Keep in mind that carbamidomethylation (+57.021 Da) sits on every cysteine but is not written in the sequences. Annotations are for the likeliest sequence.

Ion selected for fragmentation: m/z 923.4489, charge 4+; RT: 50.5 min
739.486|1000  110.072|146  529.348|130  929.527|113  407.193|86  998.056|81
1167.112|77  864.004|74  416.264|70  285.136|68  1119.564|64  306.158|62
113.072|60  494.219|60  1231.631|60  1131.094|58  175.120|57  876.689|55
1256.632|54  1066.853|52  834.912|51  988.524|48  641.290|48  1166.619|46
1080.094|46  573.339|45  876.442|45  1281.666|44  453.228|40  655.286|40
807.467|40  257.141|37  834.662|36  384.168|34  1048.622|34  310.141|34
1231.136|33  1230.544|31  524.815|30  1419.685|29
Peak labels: 175.12 = y1 +R, 416.26 = y3 +LQ, 529.35 = y4 +L, 739.49 = y6 +PL, 1048.62 = y9 +PPD, 524.82 = y9^2, 573.34 = y10^2 +P, 807.47 = y14^2, 864.00 = y15^2 +L, 929.53 = y16^2 +M, 998.06 = y17^2 +H, 257.14 = HF-CO internal, 285.14 = HF internal, 306.16 = PAH internal, 310.14 = PPD internal, 407.19 = PPPD internal, 453.23 = PAHF internal, 655.29 = PAHFSD internal, 110.07 = imm H
Best candidate: MPAHFSDSAQTEACYHMLSRPQPPPDPLLLQR
Conf.: 0.90
Modifications: only the fixed ones; Precursor mass error: +3.3 ppm; Intensity explained: 68%; Cleavages seen: 10 of 31; Taxon: Homo sapiens; Observed mass: 3689.766 Da

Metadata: The origin of the sample is Homo sapiens. Fragmentation type: HCD.